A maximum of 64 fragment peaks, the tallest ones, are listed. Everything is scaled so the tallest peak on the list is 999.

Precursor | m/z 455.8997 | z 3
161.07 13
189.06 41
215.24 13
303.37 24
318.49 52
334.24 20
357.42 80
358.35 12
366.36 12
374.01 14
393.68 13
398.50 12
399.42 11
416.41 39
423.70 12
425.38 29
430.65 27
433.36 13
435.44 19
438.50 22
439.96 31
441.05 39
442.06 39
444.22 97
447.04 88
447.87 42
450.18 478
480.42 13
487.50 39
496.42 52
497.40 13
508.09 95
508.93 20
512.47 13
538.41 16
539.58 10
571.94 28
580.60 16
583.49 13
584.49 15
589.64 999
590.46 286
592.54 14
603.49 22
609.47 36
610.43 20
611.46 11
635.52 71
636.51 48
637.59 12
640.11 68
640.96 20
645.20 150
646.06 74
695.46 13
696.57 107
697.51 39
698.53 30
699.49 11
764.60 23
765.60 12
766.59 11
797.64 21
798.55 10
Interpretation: STYIHEPPFFK (high)
Modifications: none; Formula: C67H92N14O17; Theoretical neutral mass: 1364.6765 Da; Error: +0.6 ppm; Matched intensity: 50%; Cleavages seen: 3 of 10; Precursor neutral mass: 1364.677 Da; Residues whose order the peaks leave open: S1-T2, I4-E6, P7-K11
Annotated peaks:
635.52 → y5
508.09 → y8(2+)
589.64 → y9(2+)
189.06 → b2
447.04 → b4-H2O
357.42 → b6-H2O(2+)
450.18 → parent-H2O(3+)

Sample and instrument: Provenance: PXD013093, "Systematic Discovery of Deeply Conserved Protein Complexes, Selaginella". The sample originates from Selaginella moellendorffii. Experimental condition: run type: fraction series; material: green tissue; extract: native protein extract, size exclusion chromatography; fraction: SEC fraction 23. Proteolysis was carried out with trypsin. Measured on Orbitrap Fusion Lumos. Low-resolution MS/MS; allow 0.5 m/z on fragment masses.